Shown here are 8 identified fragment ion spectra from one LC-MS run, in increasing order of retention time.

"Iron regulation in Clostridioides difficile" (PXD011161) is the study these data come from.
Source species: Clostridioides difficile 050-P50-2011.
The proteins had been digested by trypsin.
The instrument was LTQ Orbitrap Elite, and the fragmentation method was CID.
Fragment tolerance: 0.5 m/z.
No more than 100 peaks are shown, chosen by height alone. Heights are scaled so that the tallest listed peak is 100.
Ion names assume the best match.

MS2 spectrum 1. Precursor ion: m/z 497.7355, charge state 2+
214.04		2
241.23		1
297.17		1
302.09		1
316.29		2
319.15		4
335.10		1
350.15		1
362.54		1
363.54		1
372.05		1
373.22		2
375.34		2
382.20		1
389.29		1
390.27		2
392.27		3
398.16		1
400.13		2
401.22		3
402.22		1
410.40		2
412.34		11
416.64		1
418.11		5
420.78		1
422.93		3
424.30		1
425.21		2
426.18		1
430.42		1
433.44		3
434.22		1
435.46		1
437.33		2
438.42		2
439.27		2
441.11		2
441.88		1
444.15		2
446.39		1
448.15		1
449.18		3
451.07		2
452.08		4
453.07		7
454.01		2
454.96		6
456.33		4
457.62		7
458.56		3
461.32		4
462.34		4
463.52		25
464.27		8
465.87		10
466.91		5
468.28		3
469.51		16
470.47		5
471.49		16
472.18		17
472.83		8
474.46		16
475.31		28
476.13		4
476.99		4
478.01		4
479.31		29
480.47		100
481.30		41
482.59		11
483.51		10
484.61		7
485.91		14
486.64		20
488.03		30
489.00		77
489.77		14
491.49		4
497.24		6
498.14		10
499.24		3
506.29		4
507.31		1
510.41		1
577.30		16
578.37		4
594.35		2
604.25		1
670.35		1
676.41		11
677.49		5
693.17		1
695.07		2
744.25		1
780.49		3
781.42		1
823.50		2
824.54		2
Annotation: 489.00 (prec-H2O 2+) | 472.18 (b5-NH3) | 577.30 (y6) | 469.51 (y9 2+) | 676.41 (y7) | 412.34 (y8 2+) | 418.11 (b4) | 677.49 (y7 M+1) | 319.15 (b3) | 578.37 (y6 M+1) | 506.29 (y5) | 401.22 (b4-NH3) | 392.27 (y4) | 823.50 (y8) | 507.31 (y5 M+1) | 402.22 (b4-NH3 M+1)
Best hit: GNM(+15.99)VANGTSK [firm, 99%]

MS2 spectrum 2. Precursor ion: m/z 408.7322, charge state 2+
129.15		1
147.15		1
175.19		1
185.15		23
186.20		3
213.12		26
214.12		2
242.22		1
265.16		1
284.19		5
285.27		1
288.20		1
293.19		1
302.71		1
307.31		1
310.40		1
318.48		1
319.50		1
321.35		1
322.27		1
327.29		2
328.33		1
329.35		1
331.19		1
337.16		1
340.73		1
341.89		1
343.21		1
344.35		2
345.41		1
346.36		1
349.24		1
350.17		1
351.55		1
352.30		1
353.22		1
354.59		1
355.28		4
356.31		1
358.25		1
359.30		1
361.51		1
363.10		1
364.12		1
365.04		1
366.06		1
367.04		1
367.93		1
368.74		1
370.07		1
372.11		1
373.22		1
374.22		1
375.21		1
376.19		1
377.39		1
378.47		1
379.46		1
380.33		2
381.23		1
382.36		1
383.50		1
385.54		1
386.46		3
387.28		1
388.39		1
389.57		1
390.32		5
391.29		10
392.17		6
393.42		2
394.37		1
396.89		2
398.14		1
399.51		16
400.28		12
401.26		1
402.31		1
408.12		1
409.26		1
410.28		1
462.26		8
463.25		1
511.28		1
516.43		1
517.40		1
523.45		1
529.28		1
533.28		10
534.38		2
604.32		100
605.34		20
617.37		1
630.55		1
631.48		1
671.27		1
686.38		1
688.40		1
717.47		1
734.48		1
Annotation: 604.32 (y7) | 213.12 (b2) | 185.15 (a2) | 605.34 (y7 M+1) | 399.51 (prec-H2O 2+) | 533.28 (y6) | 462.26 (y5) | 284.19 (b3) | 355.28 (b4) | 534.38 (y6 M+1) | 463.25 (y5 M+1) | 356.31 (b4 M+1)
Best hit: VIAAGNSGK [firm, 99%]
Protein match: CDP-diacylglycerol--glycerol-3-phosphate 3-phosphatidyltransferase (pgsA, A0AAX3GVV3); Taxon: Clostridioides difficile

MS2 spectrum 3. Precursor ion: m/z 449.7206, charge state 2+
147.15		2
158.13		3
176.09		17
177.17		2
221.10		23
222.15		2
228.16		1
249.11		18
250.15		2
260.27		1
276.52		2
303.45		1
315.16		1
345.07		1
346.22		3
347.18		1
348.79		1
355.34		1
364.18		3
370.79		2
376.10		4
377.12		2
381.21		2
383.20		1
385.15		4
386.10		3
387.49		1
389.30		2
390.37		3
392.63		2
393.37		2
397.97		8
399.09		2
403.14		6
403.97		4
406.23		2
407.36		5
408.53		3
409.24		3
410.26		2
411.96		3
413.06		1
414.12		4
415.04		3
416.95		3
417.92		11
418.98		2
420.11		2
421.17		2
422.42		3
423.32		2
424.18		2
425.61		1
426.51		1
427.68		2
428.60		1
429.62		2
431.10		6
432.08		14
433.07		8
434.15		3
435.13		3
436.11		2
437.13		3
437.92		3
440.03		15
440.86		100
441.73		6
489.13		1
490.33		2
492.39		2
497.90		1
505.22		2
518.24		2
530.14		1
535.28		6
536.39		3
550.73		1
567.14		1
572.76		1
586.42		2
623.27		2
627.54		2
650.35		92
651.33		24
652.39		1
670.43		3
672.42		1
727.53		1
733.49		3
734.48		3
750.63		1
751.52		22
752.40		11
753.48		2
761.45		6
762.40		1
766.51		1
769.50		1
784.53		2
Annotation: 440.86 (prec-H2O 2+) | 650.35 (y5) | 651.33 (y5 M+1) | 221.10 (a2) | 751.52 (y6) | 249.11 (b2) | 752.40 (b6) | 535.28 (y4) | 407.36 (y3) | 364.18 (b3) | 346.22 (b3-H2O) | 536.39 (y4 M+1) | 147.15 (y1) | 389.30 (y3-H2O) | 753.48 (b6 M+1)
Best hit: FTDQM(+15.99)IK [firm, 99%]
Protein match: Polysaccharide deacetylase (KRQ00_002889, A0A9P4DAL7); Taxon: Clostridioides difficile

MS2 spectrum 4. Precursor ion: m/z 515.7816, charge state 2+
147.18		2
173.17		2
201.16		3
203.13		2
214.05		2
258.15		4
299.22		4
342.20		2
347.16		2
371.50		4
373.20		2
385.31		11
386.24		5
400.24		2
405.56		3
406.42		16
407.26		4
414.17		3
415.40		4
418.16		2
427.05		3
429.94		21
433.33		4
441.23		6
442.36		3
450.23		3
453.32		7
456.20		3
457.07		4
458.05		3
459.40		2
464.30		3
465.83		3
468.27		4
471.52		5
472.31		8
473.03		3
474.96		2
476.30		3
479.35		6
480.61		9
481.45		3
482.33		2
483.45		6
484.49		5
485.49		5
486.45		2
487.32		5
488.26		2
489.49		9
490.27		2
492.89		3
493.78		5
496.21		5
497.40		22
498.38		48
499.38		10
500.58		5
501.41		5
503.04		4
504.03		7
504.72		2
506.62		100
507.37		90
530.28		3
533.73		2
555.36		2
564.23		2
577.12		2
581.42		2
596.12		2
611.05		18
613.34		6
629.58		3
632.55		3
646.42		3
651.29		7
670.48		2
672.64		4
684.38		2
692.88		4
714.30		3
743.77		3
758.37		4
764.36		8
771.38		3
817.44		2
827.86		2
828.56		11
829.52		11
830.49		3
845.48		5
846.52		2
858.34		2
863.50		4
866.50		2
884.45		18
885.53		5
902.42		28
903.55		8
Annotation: 506.62 (prec-H2O 2+) | 902.42 (y8) | 884.45 (b8) | 828.56 (y7-NH3) | 903.55 (y8 M+1) | 613.34 (b5) | 845.48 (y7) | 450.23 (b4) | 771.38 (b7) | 581.42 (y5) | 846.52 (y7 M+1) | 684.38 (b6) | 866.50 (b8-H2O) | 347.16 (y3) | 147.18 (y1) | 400.24 (y4-H2O)
Best hit: KGTYYASLK [firm, 99%]

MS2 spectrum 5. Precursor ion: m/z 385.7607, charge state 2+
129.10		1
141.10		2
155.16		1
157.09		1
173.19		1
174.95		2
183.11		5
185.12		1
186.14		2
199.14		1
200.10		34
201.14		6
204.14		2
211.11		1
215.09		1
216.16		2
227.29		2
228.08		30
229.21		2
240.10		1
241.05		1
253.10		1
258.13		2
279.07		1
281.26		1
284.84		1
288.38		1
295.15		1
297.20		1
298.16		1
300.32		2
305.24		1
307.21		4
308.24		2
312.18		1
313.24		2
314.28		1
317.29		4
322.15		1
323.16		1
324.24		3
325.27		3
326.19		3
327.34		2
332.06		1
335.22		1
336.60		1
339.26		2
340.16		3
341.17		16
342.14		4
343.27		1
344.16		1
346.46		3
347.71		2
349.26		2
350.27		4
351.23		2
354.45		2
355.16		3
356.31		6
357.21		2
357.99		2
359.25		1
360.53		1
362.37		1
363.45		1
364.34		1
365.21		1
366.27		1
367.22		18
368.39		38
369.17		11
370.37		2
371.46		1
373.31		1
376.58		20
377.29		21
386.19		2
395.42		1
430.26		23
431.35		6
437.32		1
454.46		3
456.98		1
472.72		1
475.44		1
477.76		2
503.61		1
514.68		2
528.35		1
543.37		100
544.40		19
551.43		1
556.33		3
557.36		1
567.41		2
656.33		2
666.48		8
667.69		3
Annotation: 543.37 (y5) | 200.10 (a2) | 228.08 (b2) | 430.26 (y4) | 376.58 (prec-H2O 2+) | 544.40 (y5 M+1) | 341.17 (b3) | 431.35 (y4 M+1) | 317.29 (y3) | 324.24 (b3-NH3) | 567.41 (b5) | 204.14 (y2) | 186.14 (y2-H2O)
Best hit: NLIILGK [good, 95%]

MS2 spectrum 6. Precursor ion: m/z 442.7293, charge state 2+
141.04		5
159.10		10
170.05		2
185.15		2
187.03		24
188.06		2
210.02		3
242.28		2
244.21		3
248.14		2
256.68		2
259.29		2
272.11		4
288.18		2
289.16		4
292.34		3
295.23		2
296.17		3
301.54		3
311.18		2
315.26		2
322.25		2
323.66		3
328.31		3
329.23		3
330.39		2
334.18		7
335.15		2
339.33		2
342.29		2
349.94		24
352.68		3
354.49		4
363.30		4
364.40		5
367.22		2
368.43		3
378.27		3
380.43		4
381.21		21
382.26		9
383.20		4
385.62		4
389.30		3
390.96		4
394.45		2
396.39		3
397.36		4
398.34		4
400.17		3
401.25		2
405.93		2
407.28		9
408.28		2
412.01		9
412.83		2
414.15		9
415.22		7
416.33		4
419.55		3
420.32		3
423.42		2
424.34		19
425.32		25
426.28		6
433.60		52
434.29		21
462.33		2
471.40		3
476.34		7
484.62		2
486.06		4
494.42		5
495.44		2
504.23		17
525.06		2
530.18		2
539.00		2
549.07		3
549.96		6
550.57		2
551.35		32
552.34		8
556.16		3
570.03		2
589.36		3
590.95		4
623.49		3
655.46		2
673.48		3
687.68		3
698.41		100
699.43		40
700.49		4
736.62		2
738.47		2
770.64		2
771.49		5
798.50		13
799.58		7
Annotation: 698.41 (y6) | 433.60 (prec-H2O 2+) | 699.43 (y6 M+1) | 551.35 (y5) | 187.03 (b2) | 349.94 (y6 2+) | 381.21 (y3) | 504.23 (b5) | 159.10 (a2) | 414.15 (y7 2+) | 552.34 (y5 M+1) | 334.18 (b3)
Best hit: GEFGISFK [firm, 99%]
Protein match: Oligopeptide ABC transporter permease (oppB, A0AB74R6D6); Taxon: Clostridioides difficile

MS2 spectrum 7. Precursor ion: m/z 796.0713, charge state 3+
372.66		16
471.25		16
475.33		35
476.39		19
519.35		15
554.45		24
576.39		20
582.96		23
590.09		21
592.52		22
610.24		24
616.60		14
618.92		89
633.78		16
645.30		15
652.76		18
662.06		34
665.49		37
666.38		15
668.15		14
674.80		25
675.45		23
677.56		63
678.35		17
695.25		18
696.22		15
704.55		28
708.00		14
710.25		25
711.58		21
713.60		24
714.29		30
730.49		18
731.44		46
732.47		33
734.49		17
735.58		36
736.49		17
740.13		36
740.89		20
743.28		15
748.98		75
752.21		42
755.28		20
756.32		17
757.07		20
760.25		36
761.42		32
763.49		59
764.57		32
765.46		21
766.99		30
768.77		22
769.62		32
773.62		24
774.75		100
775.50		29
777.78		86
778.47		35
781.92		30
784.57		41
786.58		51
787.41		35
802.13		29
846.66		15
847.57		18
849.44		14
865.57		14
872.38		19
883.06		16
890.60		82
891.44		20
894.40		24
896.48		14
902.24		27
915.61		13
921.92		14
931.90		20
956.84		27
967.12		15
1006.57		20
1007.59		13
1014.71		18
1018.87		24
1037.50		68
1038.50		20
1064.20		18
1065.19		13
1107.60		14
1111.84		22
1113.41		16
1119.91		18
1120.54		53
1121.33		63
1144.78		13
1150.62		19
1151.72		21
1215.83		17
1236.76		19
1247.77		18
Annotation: 618.92 (b11 2+) | 890.60 (y8) | 748.98 (b13 2+) | 1037.50 (y9) | 677.56 (y6) | 1120.54 (b20 2+) | 665.49 (b6) | 475.33 (y4) | 704.55 (y12 2+) | 956.84 (b17 2+) | 554.45 (b10 2+) | 675.45 (b12 2+) | 1038.50 (y9 M+1) | 891.44 (y8 M+1) | 1236.76 (b11) | 1150.62 (y10) | 1064.20 (b19 2+) | 734.49 (b7-H2O) | 666.38 (b6 M+1) | 1107.60 (b10) | 865.57 (b8)
Best hit: SLVHDISLNQELM(+15.99)VNSDTNIK [firm, 99%]

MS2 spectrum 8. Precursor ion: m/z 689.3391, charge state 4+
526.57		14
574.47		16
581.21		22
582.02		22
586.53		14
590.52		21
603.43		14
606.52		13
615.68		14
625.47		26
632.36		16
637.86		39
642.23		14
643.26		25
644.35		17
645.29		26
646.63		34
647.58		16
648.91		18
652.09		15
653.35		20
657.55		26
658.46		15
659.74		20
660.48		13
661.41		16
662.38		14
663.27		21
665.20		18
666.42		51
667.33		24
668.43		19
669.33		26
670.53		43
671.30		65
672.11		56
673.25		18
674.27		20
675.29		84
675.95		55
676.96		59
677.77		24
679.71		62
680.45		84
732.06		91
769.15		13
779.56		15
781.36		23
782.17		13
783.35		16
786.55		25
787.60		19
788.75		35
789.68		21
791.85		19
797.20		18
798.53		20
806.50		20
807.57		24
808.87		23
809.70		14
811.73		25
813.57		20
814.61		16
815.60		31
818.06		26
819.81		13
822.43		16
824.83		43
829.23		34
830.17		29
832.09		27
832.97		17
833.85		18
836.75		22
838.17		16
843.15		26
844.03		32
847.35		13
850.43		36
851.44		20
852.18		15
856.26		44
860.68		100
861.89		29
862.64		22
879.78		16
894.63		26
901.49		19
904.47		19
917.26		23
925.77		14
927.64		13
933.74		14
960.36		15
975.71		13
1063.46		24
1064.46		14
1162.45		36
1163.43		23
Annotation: 860.68 (y16 2+) | 732.06 (y13 2+ or b15 2+) | 824.83 (b17 2+) | 637.86 (b13-H2O 2+) | 788.75 (y14 2+) | 832.09 (y15 2+) | 917.26 (y17 2+) | 806.50 (y7)
Best hit: AVSNSTM(+15.99)TNIGSIIGSVHYFSPEQAK [firm, 99%]